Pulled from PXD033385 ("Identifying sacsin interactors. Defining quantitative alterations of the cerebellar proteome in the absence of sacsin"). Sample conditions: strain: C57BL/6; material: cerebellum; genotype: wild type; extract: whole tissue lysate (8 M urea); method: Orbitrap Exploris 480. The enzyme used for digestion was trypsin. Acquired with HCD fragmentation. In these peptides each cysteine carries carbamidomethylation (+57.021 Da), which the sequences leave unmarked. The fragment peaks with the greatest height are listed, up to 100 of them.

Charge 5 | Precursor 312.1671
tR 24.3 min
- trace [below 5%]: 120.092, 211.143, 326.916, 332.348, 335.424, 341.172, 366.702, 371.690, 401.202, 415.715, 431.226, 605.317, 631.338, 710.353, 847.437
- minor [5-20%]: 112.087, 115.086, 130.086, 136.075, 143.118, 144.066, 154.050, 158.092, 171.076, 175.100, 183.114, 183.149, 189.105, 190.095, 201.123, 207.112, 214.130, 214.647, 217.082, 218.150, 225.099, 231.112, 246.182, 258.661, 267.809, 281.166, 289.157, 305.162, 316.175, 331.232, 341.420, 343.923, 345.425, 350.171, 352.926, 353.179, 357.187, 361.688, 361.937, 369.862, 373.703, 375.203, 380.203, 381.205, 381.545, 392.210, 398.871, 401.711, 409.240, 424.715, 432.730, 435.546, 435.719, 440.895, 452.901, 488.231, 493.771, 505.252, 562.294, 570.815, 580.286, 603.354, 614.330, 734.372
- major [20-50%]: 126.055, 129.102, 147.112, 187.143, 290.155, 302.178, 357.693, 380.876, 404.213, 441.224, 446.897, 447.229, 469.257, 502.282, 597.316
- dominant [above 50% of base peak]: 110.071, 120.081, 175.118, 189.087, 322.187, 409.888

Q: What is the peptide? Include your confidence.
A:
#1 LSESHRLHQFFR: firm

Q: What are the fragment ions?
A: {"110.071": "immonium H", "112.087": "immonium R-NH3", "120.081": "immonium F", "158.092": "y1-NH3+", "175.118": "y1+", "183.114": "b2-H2O+", "201.123": "b2+", "305.162": "y2-NH3+", "322.187": "y2+", "380.876": "y8+++", "409.888": "y9+++", "415.715": "y6-NH3++", "452.901": "y10+++", "469.257": "y3+", "493.771": "y7-NH3++", "502.282": "y7++", "562.294": "y8-NH3++", "570.815": "y8++", "580.286": "y4-NH3+", "597.316": "y4+", "605.317": "y9-H2O++", "614.330": "y9++", "710.353": "b6+", "734.372": "y5+"}

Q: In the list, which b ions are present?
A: b2 and b6.

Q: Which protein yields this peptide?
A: Spectrin alpha chain, non-erythrocytic 1 (Sptan1, P16546, Mus musculus), residues 1760 to 1771.

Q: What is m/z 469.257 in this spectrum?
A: m/z 469.257 is y3+: the last 3 residues (FFR), charge 1+.

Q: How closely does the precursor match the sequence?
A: Theory gives m/z 312.1674; the error is then -1.1 ppm.